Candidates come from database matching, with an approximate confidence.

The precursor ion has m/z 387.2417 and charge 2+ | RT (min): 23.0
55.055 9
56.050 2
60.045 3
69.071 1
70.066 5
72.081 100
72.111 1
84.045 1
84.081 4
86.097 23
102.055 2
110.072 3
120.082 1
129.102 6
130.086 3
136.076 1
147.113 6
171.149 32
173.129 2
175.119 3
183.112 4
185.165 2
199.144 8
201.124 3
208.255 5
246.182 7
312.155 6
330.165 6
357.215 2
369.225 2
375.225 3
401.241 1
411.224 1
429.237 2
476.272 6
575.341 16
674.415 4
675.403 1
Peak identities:
72.081 imm V
171.149 a2
575.341 y5
199.144 b2
246.182 y2
330.165 int. VTE
312.155 int. VTE-H2O
129.102 y1-H2O
476.272 y4
147.113 y1
84.081 imm K-NH3
674.415 y6
183.112 int. VT-H2O
130.086 y1-NH3
201.124 int. VT
375.225 y3
429.237 int. VVTE
357.215 y3-H2O
102.055 imm E
173.129 int. VT-CO
84.045 imm E-H2O
Proposed sequence: VVVTEVK
Posterior probability: 99%
Competing matches: none in contention
PTMs: none | Chemical formula: C35H64N8O11 | Precursor error: -0.8 ppm | Source protein: Nuclear pore complex protein Nup50 (NUP50, Q9UKX7) | Taxon: Homo sapiens | Measured neutral mass: 772.469 Da

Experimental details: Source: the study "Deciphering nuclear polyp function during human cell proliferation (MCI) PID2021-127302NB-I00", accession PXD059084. The sample was taken from Homo sapiens. The sample: material: kidney cell line; extract: streptavidin pull-down of biotinylated proteins. enzyme=trypsin. Acquisition instrument: Q Exactive HF.